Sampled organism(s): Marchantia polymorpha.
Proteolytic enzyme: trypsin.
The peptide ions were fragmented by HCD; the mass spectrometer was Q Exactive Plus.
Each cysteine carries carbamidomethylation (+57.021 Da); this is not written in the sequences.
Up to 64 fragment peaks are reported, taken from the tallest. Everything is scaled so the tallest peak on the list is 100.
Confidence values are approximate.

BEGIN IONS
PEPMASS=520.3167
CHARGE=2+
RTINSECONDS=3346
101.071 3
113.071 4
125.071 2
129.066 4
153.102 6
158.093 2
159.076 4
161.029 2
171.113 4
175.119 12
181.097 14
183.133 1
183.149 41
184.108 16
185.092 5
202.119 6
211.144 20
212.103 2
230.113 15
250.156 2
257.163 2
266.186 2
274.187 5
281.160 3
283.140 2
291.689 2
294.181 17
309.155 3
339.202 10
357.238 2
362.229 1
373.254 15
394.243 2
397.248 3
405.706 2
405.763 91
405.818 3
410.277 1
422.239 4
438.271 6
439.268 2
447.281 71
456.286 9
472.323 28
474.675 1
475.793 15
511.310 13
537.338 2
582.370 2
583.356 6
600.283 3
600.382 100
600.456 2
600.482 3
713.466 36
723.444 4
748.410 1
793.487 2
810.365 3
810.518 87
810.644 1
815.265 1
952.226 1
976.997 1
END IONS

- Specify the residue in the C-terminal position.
  R, that is, arginine.

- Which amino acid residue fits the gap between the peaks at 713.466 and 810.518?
  The distance between the peaks is 97.052, which fits the residue mass of proline (P), 97.053.

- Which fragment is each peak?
  101.071: a2
129.066: b2
158.093: y1-NH3
159.076: GT internal
175.119: y1
183.149: PI-CO internal
202.119: a3
211.144: PI internal
212.103: b3-H2O
230.113: b3
257.163: y2-NH3
274.187: y2
309.155: b4-H2O
339.202: PIQ internal
357.238: y6++
373.254: y3
397.248: y7-NH3++
405.763: y7++
422.239: b5-H2O
438.271: PIQV internal
447.281: y8-H2O++
456.286: y8++
472.323: y4
475.793: y9-H2O++
511.310: parent-H2O++
537.338: PIQVV internal
583.356: y5-NH3
600.382: y5
713.466: y6
793.487: y7-NH3
810.518: y7

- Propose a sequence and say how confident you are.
  AGTPIQVVVR
Confidence in the match: 0.99

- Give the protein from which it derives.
  Aminomethyltransferase, mitochondrial (AXG93_1474s1190, A0A176WBQ4), residues 804 to 813.

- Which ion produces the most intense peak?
  Peak m/z 600.382 -> y5: the last 5 residues (QVVVR), charge 1+.

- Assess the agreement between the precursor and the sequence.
  The calculated value is m/z 520.3166, and the resulting error is +0.3 ppm.